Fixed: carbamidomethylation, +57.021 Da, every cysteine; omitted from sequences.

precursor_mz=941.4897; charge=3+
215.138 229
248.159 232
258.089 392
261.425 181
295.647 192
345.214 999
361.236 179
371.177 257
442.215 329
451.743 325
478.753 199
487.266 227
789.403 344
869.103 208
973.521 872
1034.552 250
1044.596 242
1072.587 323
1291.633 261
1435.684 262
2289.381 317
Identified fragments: 248.159 -> y2+ | 345.214 -> y3+ | 1034.552 -> y9+ | 1291.633 -> y11+ | 1435.684 -> y13+ | 789.403 -> b7+ | 451.743 -> b8++ | 973.521 -> b9+ | 487.266 -> b9++ | 1072.587 -> b10+ | 478.753 -> b9-NH3++ | 1044.596 -> a10+ | 215.138 -> internal TL | 258.089 -> internal PC | 371.177 -> internal PCL | 442.215 -> internal PCLA
Call: GRLYQGNLAVTTLGSPCLAW(kyn)DSLPTK
Confidence in the match: 0.35
Other contenders: nothing close
Neutral mass: 2821.447 Da

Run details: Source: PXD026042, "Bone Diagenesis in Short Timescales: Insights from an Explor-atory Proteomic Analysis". The material is from Rattus rattus. Conditions of this sample: material: limb bone; extract: acid-insoluble guanidine hydrochloride extract. enzyme=trypsin. Data acquired on Q Exactive HF.